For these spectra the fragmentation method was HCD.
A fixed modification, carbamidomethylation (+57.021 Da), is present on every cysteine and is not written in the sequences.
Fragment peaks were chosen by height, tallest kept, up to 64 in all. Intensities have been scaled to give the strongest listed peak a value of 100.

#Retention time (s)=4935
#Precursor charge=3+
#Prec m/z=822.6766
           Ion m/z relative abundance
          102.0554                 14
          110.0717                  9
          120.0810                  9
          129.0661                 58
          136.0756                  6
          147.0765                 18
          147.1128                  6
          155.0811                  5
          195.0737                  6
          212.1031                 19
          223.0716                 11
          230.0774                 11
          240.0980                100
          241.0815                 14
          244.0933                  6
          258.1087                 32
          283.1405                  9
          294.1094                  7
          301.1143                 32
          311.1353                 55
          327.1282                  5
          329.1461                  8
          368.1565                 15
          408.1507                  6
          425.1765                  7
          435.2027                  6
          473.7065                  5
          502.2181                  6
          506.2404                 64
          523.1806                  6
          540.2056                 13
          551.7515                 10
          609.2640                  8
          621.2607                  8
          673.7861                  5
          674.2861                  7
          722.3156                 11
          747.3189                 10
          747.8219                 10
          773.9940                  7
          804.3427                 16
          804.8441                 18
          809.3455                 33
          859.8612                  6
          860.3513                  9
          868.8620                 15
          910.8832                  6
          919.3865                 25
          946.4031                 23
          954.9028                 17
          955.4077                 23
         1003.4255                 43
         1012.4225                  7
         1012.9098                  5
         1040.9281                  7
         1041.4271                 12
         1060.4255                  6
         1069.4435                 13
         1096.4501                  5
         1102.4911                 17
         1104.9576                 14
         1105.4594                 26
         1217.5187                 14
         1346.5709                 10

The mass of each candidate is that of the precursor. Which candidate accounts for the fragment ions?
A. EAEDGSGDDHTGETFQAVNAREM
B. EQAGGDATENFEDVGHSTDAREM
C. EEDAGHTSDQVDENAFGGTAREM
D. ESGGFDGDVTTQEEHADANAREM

Option B, EQAGGDATENFEDVGHSTDAREM. In terms of matched b and y ions, the counts are 3 for A, 27 for B, 2 for C and 2 for D.

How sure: 0.99
Ions assigned: 435.2027 (y3); 506.2404 (y4); 621.2607 (y5); 311.1353 (y5²⁺); 722.3156 (y6); 809.3455 (y7); 946.4031 (y8); 473.7065 (y8²⁺); 1003.4255 (y9); 502.2181 (y9²⁺); 1102.4911 (y10); 551.7515 (y10²⁺); 1217.5187 (y11); 609.2640 (y11²⁺); 1346.5709 (y12); 673.7861 (y12²⁺); 747.3189 (y13²⁺); 804.3427 (y14²⁺); 868.8620 (y15²⁺); 919.3865 (y16²⁺); 954.9028 (y17²⁺); 1012.4225 (y18²⁺); 1040.9281 (y19²⁺); 1069.4435 (y20²⁺); 1104.9576 (y21²⁺); 258.1087 (b2); 329.1461 (b3); 859.8612 (y15-H2O²⁺); 860.3513 (y15-NH3²⁺); 1060.4255 (y20-H2O²⁺); 1096.4501 (y21-NH3²⁺); 240.0980 (b2-H2O); 241.0815 (b2-NH3); 368.1565 (b4-H2O); 425.1765 (b5-H2O); 540.2056 (b6-H2O); 102.0554 (a1); 129.0661 (internal AG); 230.0774 (internal GGD); 244.0933 (internal EN); 301.1143 (internal AGGD); 110.0717 (immonium H); 120.0810 (immonium F); 674.2861 (y12²⁺ isotope); 747.8219 (y13²⁺ isotope); 804.8441 (y14²⁺ isotope); 955.4077 (y17²⁺ isotope); 1041.4271 (y19²⁺ isotope); 1105.4594 (y21²⁺ isotope)